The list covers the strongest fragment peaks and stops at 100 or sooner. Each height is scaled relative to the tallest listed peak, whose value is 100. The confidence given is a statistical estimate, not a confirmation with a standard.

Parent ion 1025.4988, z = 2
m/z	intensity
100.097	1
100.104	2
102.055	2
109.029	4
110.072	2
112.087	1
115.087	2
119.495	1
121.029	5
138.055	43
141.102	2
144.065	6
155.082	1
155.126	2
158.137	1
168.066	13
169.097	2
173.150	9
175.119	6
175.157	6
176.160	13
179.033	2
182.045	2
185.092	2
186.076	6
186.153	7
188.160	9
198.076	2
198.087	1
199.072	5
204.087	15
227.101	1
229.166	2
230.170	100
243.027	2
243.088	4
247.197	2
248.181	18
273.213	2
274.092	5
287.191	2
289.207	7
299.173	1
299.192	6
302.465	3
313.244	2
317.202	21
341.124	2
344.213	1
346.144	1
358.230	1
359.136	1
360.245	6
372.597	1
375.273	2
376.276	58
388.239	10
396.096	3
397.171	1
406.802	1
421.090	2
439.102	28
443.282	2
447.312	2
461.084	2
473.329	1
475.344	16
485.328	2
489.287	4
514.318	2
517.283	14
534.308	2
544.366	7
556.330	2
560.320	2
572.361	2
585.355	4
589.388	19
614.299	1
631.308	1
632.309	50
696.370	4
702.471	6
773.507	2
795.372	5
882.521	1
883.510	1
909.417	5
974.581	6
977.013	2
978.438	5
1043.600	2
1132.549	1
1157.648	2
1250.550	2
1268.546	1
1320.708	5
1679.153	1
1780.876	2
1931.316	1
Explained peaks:
376.276 → y1 +K(tmt)
475.344 → y2 +V
589.388 → y3 +N
702.471 → y4 +L
773.507 → y5 +A
974.581 → y7 +SN
317.202 → b1 +(tmt)-S
388.239 → b2 +A
517.283 → b3 +E
632.309 → b4 +D
795.372 → b5 +Y
909.417 → b6 +N
572.361 → y3-NH3
1043.600 → y8-H3PO4
1157.648 → y9-H3PO4
1320.708 → y10-H3PO4
614.299 → b4-H2O
978.438 → b7-H3PO4
1250.550 → b10-H3PO4
289.207 → a1
360.245 → a2
489.287 → a3
299.173 → int NAL
102.055 → E immonium
230.170 → cleaved tag
Peptide candidates:
- (tmt)-SAEDYNS(ph)SNALNVK(tmt): 98%
Molecular formula: C78[13C]8H139N20[15N]2O33P
Calculated monoisotopic mass: 2048.9822 Da
Species: Homo sapiens
Precursor neutral mass: 2048.983 Da

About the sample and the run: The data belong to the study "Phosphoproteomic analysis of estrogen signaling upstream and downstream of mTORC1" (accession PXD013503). Material from Homo sapiens was analysed. Experimental condition: strain: MCF-7; material: cells; mixed conditions: estrogen; estrogen plus rapamycin. For these measurements the instrument was Q Exactive.